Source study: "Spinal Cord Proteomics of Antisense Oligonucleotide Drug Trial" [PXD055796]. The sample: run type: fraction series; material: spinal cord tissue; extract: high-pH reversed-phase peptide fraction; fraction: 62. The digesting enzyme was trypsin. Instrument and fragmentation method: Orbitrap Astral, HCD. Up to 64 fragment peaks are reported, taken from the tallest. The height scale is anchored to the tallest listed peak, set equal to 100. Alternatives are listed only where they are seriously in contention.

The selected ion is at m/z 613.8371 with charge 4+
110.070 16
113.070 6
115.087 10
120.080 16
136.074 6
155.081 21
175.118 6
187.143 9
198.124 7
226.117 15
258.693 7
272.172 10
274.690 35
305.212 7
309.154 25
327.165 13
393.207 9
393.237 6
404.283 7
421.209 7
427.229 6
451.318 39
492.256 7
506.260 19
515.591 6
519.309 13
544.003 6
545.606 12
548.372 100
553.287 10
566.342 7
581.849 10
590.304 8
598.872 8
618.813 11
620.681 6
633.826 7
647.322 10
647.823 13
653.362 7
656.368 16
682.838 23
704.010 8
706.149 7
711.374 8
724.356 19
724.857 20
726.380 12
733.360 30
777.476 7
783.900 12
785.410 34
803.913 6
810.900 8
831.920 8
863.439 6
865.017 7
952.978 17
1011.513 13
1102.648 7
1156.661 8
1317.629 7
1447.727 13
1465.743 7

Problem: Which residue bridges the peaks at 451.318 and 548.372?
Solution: With a residue mass of 97.053, proline (P) matches the gap of 97.054.

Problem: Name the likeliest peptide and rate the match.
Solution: [TMTpro]-VN[Deamidated]HEPEPAGGATPGATLPK[TMTpro]
Chance of being right: 99%

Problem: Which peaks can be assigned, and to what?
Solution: y_1 451.318, y_2 548.372, y_2++ 274.690, b_1 404.283, b_2 519.309, b_3 656.368, b_4 785.410, b_4++ 393.207, b_6 1011.513, b_6++ 506.260, b_8++ 590.304, b_9++ 618.813, b_10++ 647.322, b_11++ 682.838, b_12 1465.743, b_12++ 733.360, b_17++ 952.978, b_12-H2O 1447.727, b_12-H2O++ 724.356, b_12-NH3++ 724.857, internal PG 155.081, internal PAG 226.117, internal GATP 327.165, imm(H) 110.070, whole tag 305.212, b_10++ iso1 647.823

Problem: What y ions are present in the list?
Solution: y1 and y2.

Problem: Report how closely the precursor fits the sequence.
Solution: Error in ppm: -2.5 (calculated m/z 613.8386).